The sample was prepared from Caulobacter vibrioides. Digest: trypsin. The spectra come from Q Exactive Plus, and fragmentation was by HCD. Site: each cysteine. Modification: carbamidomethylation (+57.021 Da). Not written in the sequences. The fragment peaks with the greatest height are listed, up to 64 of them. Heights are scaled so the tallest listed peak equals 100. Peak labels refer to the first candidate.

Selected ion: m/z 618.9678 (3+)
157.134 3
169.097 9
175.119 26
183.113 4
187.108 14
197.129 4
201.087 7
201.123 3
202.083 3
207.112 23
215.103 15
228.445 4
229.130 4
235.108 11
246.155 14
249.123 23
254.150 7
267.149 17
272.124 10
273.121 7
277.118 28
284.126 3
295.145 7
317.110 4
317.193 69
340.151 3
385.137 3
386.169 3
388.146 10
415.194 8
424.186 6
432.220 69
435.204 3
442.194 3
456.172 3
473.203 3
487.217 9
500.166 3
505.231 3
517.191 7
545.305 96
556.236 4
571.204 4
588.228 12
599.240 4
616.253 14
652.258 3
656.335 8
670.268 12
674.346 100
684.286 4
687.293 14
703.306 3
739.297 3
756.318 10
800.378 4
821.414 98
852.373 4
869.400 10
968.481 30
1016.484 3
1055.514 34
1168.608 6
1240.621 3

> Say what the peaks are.
- y1+, 175.119
- y2+, 246.155
- y3+, 317.193
- y4+, 432.220
- y5+, 545.305
- y6+, 674.346
- y7+, 821.414
- y8+, 968.481
- y9+, 1055.514
- y10+, 1168.608
- b2+, 215.103
- b5+, 487.217
- b6+, 616.253
- b7+, 687.293
- b8+, 800.378
- y2-NH3+, 229.130
- y4-NH3+, 415.194
- y6-H2O+, 656.335
- b3-H2O+, 284.126
- b7-NH3+, 670.268
- b9-H2O+, 869.400
- a2+, 187.108
- int(LS-H2O), 183.113
- int(AE), 201.087
- int(LS), 201.123
- int(SN), 202.083
- int(SF-CO), 207.112
- int(SF), 235.108
- int(FE-CO), 249.123
- int(FF-CO), 267.149
- int(AEA), 272.124
- int(SNA), 273.121
- int(FE), 277.118
- int(FF), 295.145
- int(DSN), 317.110
- int(NAEA), 386.169
- int(DSNA), 388.146
- int(FFE), 424.186
- int(FELD), 505.231

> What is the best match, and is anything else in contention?
VDSNAEALSFFELDAAR
Confidence: firm

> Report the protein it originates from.
Soluble lytic murein transglycosylase SdpA (sdpA, A0A0H3C7P1), residues 95 to 111.